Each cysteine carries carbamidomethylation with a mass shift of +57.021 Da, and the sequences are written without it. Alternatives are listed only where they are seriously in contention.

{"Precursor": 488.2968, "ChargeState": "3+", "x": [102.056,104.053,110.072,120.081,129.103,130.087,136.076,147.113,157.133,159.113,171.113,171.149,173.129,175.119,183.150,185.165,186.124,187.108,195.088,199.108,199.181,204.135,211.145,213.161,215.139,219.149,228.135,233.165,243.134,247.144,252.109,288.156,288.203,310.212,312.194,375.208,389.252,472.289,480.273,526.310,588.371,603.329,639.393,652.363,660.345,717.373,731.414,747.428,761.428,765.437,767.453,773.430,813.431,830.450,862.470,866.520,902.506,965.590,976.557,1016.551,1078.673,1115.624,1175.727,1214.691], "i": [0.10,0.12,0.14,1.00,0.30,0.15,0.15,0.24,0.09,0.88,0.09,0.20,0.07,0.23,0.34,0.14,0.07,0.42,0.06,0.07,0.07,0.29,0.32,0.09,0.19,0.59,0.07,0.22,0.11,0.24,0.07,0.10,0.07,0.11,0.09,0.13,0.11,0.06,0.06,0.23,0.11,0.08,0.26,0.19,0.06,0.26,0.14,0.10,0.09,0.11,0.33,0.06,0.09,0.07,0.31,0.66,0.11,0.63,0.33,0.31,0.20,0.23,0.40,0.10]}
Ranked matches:
* SVTPLVVQLHTLR (confidence 99%)
Mods: none
Monoisotopic mass: 1461.8667 Da
Mass error: +1.2 ppm
Explained intensity: 38%
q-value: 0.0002
Source protein: FG-GAP repeat protein, putative (Tb11.01.7770, Q381H5)
Measured neutral mass: 1461.869 Da
Order taken from the database: S1-V2
Peak identities: 110.072: imm. H | 159.113: a2+ | 175.119: y1+ | 186.124: y3-H2O++ | 187.108: b2+ | 288.156: b3+ | 288.203: y2+ | 310.212: int. PLV | 312.194: int. TPL | 389.252: y3+ | 526.310: y4+ | 588.371: y10++ | 639.393: y5+ | 767.453: y6+ | 866.520: y7+ | 965.590: y8+ | 1078.673: y9+ | 1175.727: y10+

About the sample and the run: Organism(s): Trypanosoma brucei. Conditions of this sample: material: cells; time: bloodstream form. The digest was prepared with trypsin. Acquisition was done on Q Exactive. Charge deconvolution was applied to those fragments whose charge was readable.